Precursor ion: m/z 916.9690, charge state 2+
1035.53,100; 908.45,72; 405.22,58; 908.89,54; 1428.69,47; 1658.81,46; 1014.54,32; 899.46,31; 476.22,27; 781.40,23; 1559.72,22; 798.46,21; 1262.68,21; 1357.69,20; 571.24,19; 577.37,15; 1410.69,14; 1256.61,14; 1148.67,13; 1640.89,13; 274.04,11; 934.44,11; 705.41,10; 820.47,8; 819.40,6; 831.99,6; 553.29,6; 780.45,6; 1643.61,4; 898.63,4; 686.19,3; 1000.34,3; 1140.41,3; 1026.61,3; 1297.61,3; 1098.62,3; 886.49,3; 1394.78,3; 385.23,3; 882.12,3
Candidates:
  GLVDSVNITDNQTAMVR (0.99)
PTMs: none
Bond coverage: 13 of 16
Species: Desulfococcus multivorans
Neutral mass: 1831.923 Da
Labelled peaks: [(274.04, "y2"), (385.23, "b4"), (405.22, "y3"), (476.22, "y4"), (553.29, "b6-H2O"), (571.24, "b6"), (577.37, "y5"), (705.41, "y6"), (780.45, "b8-H2O"), (781.40, "b8-NH3"), (798.46, "b8"), (819.40, "y7"), (831.99, "y15++"), (899.46, "b9"), (908.89, "parent-NH3++"), (934.44, "y8"), (1014.54, "b10"), (1035.53, "y9"), (1148.67, "y10"), (1256.61, "b12"), (1262.68, "y11"), (1357.69, "b13"), (1410.69, "b14-H2O"), (1428.69, "b14"), (1559.72, "b15"), (1640.89, "b16-H2O"), (1658.81, "b16")]

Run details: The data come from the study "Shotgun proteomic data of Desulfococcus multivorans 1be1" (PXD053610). The sample originates from Desulfococcus multivorans DSM 2059. Conditions of this sample: strain: 1be1 (DSM 2059); material: cells; extract: whole-cell lysate, tryptic digest (soluble proteins, shotgun). The protein sample was treated with trypsin for digestion. The measurements were made on Bruker Daltonics amaZon series. Fragment masses are of low resolution, good to about 0.5 m/z.